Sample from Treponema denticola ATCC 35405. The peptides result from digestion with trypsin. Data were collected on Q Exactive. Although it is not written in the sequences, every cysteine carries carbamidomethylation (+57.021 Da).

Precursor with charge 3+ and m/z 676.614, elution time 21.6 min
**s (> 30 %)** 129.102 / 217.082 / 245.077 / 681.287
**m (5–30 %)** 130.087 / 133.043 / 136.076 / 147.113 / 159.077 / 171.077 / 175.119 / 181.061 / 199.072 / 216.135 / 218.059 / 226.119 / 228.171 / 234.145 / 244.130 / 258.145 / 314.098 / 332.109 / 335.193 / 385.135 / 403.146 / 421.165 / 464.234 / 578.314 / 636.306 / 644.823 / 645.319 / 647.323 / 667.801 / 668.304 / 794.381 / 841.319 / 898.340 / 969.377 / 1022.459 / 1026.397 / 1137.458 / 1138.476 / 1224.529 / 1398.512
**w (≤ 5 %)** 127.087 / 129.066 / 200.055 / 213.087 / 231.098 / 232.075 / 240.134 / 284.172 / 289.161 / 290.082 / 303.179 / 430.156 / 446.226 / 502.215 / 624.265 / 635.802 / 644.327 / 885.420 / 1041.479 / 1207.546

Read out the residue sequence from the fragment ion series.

Precursor m/z 676.614 at 3+ works out to 2026.820 Da neutral mass.

y series from the C-terminal end, starting value H2O + H+ (19.018):
y1 147.113: +128.095 = K
y2 234.145: +87.032 = S
y3 335.193: +101.048 = T
y4 464.234: +129.041 = E
y5 624.265: +160.031 = C(+57.02)
y6 681.287: +57.022 = G
y7 841.319: +160.032 = C(+57.02)
y8 898.340: +57.021 = G
y9 969.377: +71.037 = A
y10 1026.397: +57.020 = G
Interval from the last y ion to the full peptide (MH+): 1001.43 = a gap, left open

The b series is read from the N-terminus and starts from a proton (1.007):
b2 245.077: +244.070 = possibly D + E, or M(+15.99) + P
b3 332.109: +87.032 = S
b4 403.146: +71.037 = A
b5 502.215: +99.069 = V

Between the cleavages of b 502.215 and y 1026.397, by the precursor mass: 500.22 = a gap, left open

What the steps support is [244.070 Da]SAV[500.22 Da]GAGCGCETSK; they leave the rest open.

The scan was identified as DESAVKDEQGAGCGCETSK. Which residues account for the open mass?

- DE: calculated 244.070, observed 244.070
- KDEQ: calculated 500.223, observed 500.22
Calculated mass 2026.821 Da; observed 2026.820 Da.

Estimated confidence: confident
Peak labels:
y(1)-H2O	129.102
a(2)	217.082
b(2)	245.077
y(6)	681.287
y(8)	898.340
y(1)	147.113
y(3)	335.193
b(3)-H2O	314.098
y(2)	234.145
y(1)-NH3	130.087
b(4)-H2O	385.135
immonium C(cam)	133.043
y(10)	1026.397
GC internal	218.059
y(7)	841.319
b(3)	332.109
y(4)	464.234
b(4)	403.146
y(2)-H2O	216.135
SA internal	159.077
y(9)	969.377
SAV internal	258.145
y(7)++	421.165
VK internal	228.171
KD internal	244.130
y(5)	624.265
b(5)	502.215
DEQG internal	430.156
y(4)-H2O	446.226
GA internal	129.066
ET-H2O internal	213.087
CE internal	290.082
ET internal	231.098
SAV-H2O internal	240.134